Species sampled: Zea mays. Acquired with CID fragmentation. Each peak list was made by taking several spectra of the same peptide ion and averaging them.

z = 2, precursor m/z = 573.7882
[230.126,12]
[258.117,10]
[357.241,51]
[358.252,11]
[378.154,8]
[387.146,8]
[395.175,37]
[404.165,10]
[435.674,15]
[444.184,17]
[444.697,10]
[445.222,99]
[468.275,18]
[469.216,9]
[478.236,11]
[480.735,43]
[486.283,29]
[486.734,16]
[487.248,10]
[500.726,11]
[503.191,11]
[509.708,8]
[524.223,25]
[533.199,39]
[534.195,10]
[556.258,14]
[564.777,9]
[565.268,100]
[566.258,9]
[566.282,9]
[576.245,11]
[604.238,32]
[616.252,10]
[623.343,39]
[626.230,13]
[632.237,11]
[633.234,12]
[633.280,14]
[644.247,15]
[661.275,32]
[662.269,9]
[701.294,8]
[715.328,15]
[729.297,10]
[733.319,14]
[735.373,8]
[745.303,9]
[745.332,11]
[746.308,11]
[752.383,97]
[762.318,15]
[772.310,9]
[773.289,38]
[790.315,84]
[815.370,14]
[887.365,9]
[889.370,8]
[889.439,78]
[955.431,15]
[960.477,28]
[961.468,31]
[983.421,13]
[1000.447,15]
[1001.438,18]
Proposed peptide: WAHEHEPLK
How sure: 0.99
Formula: C53H75N15O14
Calculated monoisotopic mass: 1145.5618 Da
Source protein: NADP-dependent malic enzyme, chloroplastic (MOD1, P16243)
Residues: 438-446
Residues whose order the peaks leave open: none
Labelled peaks: 565.268: prec-NH3++, 445.222: y7++, 752.383: y6, 790.315: b6, 889.439: y7, 357.241: y3, 480.735: y8++, 533.199: internal HEHE, 623.343: y5, 395.175: b3, 661.275: b5, 961.468: y8 isotope, 486.283: y4, 960.477: y8, 524.223: b4, 1001.438: b8 isotope, 468.275: y4-H2O, 444.184: b7++, 1000.447: b8, 762.318: a6, 633.280: a5, 230.126: a2, 500.726: b8++, 404.165: internal HEH, 258.117: b2, 534.195: internal HEHE isotope, 772.310: b6-H2O, 564.777: prec-H2O++, 887.365: b7, 662.269: b5 isotope